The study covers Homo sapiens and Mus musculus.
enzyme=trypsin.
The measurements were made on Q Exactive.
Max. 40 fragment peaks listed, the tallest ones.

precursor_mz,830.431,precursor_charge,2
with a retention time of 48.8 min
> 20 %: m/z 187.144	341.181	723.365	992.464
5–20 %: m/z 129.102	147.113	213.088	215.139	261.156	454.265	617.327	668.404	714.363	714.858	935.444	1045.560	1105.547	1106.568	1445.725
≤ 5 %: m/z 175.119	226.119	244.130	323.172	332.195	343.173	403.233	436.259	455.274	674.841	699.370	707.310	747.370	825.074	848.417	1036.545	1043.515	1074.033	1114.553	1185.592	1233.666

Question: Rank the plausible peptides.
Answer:
- TIPDKIGSTSGAEAANK: 99%

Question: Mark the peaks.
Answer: y1 at 147.113; y2 at 261.156; y3 at 332.195; y4 at 403.233; y8 at 747.370; y9 at 848.417; y10 at 935.444; y11 at 992.464; y12 at 1105.547; y13 at 1233.666; y13 2+ at 617.327; y14 2+ at 674.841; y15 at 1445.725; y15 2+ at 723.365; b2 at 215.139; b6 at 668.404; y1-H2O at 129.102; y2-NH3 at 244.130; y15-H2O 2+ at 714.363; y15-NH3 2+ at 714.858; a2 at 187.144; int. PD at 213.088; int. PDK at 341.181; int. IPDK at 454.265

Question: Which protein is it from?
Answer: Dual E2 ubiquitin-conjugating enzyme/E3 ubiquitin-protein ligase BIRC6 (BIRC6, Q9NR09, Homo sapiens), residues 3942 to 3958.